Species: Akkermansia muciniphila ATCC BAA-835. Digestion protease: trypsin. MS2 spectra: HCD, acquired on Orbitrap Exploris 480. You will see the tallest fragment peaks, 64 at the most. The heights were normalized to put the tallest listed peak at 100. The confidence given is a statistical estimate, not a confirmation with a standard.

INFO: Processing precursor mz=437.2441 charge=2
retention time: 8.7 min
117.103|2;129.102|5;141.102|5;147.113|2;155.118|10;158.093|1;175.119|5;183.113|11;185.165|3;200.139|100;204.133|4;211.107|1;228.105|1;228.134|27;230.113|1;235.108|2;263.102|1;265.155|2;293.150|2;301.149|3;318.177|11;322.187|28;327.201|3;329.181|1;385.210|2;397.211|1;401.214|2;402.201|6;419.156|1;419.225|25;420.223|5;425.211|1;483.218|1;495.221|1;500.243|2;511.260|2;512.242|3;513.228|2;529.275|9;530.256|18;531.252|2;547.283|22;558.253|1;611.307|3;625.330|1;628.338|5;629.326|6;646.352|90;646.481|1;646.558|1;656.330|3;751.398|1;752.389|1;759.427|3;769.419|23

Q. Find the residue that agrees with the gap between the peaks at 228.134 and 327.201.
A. Between the peaks lies a gap of 99.067, matching valine (V), for which the residue mass is 99.068.

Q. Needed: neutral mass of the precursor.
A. M = (m/z − 1.00728) × 2 = 872.474 Da.

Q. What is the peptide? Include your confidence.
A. NIVQTNGK
Assignment confidence: very high, 99%
Competing matches: none in contention

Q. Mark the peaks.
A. 129.102 y1-H2O, 147.113 y1, 200.139 a2, 204.133 y2, 211.107 b2-NH3, 228.134 b2, 230.113 int. QT, 301.149 y3-NH3, 318.177 y3, 327.201 b3, 329.181 int. VQT, 401.214 y4-H2O, 402.201 y4-NH3, 419.225 y4, 529.275 y5-H2O, 530.256 y5-NH3, 547.283 y5, 628.338 y6-H2O, 629.326 y6-NH3, 646.352 y6, 759.427 y7

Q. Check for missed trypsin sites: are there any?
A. The peptide contains none.

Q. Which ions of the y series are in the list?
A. y1, y2, y3, y4, y5, y6 and y7.